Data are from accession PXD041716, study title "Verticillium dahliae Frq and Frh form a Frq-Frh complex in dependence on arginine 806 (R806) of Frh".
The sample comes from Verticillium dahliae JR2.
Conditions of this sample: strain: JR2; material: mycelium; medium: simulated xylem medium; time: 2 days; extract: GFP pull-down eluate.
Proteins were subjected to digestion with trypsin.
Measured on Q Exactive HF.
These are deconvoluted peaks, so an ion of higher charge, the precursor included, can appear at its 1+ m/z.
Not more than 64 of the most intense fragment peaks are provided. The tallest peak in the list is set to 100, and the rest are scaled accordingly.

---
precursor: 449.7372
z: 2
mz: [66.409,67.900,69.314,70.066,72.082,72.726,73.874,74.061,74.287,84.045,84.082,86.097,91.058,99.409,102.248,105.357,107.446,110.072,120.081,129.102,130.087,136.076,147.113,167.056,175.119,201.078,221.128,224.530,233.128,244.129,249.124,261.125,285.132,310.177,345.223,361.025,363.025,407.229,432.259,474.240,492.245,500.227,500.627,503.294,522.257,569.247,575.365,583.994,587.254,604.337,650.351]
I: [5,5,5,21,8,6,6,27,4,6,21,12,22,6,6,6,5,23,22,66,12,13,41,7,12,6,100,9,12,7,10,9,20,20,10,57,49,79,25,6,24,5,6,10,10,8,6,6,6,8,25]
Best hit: TFKDPYK
Posterior probability: 0.98
Next best: nothing close
Modifications: none; Monoisotopic mass: 897.4596 Da; Cleavages seen: 5 of 6; Protein: Uncharacterized protein (BJF96_g1624, A0A444RZD8); Position in protein: 62-68; Species: Verticillium dahliae; Cleavage: one end was not made by the enzyme
Fragment ions:
ion	m/z
y1	147.113
y2	310.177
y3	407.229
y4	522.257
y5	650.351
b2	249.124
b4	492.245
y1-H2O	129.102
y1-NH3	130.087
b4-H2O	474.240
a1	74.061
a2	221.128
internal-PY-CO	233.128
internal-KD	244.129
internal-PY	261.125
imm(P)	70.066
imm(K-NH3)	84.082
imm(F)	120.081
imm(Y)	136.076